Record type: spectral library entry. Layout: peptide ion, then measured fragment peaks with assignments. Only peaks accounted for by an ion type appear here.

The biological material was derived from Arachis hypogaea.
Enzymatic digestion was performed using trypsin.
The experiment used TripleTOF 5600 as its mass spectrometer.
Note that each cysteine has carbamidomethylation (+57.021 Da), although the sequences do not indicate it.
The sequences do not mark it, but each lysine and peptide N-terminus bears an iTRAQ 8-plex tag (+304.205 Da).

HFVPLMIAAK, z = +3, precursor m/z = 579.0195
110.071(41) (H immonium)
221.636(27) (b1^2+)
414.264(30) (a1)
442.260(44) (b1)
451.313(54) (y1)
522.346(20) (y2)
561.332(20) (a2)
589.335(38) (b2)
593.391(30) (y3)
660.417(18) (a3)
688.407(100) (b3)
898.535(28) (b5)
ID confidence: 99%

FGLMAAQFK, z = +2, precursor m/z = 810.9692
305.211(24) (intact tag)
451.316(46) (y1)
452.280(35) (b1)
509.301(43) (b2)
594.388(21) (a3)
598.394(17) (y2)
622.383(43) (b3)
753.437(25) (b4)
824.463(30) (b5)
895.509(14) (b6)
999.553(11) (y6)
1023.569(13) (b7)
1169.667(14) (y8)
1620.939(100) (precursor)
ID confidence: 99%

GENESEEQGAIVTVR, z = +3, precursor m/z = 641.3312
102.055(16) (E immonium)
175.117(37) (y1)
257.161(16) (y2-NH3)
375.239(22) (y3)
474.305(37) (y4)
587.398(36) (y5)
658.430(18) (y6)
715.453(100) (y7)
826.493(12) (y8-NH3)
843.513(23) (y8)
932.410(12) (b6-H2O)
950.453(36) (b6)
972.538(19) (y9)
1079.472(11) (b7)
1264.559(11) (b9)
ID confidence: 99%